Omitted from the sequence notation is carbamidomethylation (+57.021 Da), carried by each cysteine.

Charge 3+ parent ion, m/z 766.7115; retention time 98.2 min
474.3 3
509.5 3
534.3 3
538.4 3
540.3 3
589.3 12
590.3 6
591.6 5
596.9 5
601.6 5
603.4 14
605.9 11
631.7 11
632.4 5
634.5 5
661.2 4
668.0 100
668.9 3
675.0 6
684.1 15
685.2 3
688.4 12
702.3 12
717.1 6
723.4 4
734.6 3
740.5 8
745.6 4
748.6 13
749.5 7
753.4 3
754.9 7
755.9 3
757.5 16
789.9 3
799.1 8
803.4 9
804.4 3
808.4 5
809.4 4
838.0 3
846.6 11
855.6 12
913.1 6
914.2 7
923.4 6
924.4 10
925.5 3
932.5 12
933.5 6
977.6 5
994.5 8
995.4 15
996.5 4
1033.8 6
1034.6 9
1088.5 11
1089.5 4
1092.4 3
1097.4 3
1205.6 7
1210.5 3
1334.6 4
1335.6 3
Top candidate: SHQISAETDQIGVETIDELGR
Match confidence: 99%
Mass error: -0.4 ppm; Share of listed intensity explained: 32%; Cleavages seen: 10 of 20; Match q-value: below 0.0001; Order taken from the database: S1-A6, T8-Q10, G12-V13, L19-R21
Fragment ions:
* 474.3 = y4
* 589.3 = y5
* 590.3 = y5 iso1
* 605.9 = b11 2+
* 684.1 = b13 2+
* 702.3 = y6
* 748.6 = b14 2+
* 753.4 = b7
* 803.4 = y7
* 804.4 = y7 iso1
* 838.0 = y15 2+
* 846.6 = b16-H2O 2+
* 855.6 = b16 2+
* 913.1 = b17 2+
* 932.5 = y8
* 933.5 = y8 iso1
* 977.6 = b18 2+
* 1088.5 = y10
* 1089.5 = y10 iso1
* 1097.4 = b10
* 1210.5 = b11

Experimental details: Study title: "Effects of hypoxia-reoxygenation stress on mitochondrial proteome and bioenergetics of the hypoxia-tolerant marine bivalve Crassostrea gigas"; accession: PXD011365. The material is from Magallana gigas. Sample details: material: gill mitochondria; extract: phosphoprotein-enriched mitochondrial proteins. Digested with trypsin. Fragmented by CID. Fragments were measured at unit resolution, so match them within 0.5 m/z.